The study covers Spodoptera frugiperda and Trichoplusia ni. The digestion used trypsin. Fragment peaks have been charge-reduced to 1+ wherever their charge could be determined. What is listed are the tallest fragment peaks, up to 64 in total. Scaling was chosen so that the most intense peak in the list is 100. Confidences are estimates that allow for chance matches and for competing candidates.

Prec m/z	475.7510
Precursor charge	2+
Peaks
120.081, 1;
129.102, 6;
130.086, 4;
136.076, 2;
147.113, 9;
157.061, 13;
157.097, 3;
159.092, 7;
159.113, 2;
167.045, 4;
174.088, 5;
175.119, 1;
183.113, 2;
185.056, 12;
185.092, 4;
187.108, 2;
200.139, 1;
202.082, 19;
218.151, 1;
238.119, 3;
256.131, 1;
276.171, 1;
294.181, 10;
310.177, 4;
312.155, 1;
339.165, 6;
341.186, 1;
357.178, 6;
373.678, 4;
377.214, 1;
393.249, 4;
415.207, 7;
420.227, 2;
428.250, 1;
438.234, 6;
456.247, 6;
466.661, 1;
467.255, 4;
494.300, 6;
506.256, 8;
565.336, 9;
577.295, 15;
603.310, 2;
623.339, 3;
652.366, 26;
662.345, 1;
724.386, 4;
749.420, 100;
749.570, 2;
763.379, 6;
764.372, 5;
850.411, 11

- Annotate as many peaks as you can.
  147.113 = y1 | 294.181 = y2 | 393.249 = y3 | 494.300 = y4 | 565.336 = y5 | 652.366 = y6 | 749.420 = y7 | 202.082 = b2 | 129.102 = y1-H2O | 130.086 = y1-NH3 | 276.171 = y2-H2O | 185.056 = b2-NH3 | 174.088 = a2 | 157.097 = int. PS-CO | 185.092 = int. PS | 238.119 = int. PSA-H2O | 256.131 = int. PSA | 357.178 = int. PSAT | 456.247 = int. PSATV | 603.310 = int. PSATVF | 120.081 = immonium F

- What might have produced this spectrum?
  SNPSATVFK, probability 0.99

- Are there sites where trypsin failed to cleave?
  Count: 0.

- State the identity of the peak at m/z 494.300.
  The annotation at m/z 494.300 is y4, which stands for the last 4 residues (TVFK), charge 1+.

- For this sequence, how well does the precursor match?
  The error is +0.6 ppm relative to the theoretical m/z of 475.7507.

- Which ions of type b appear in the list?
  b2.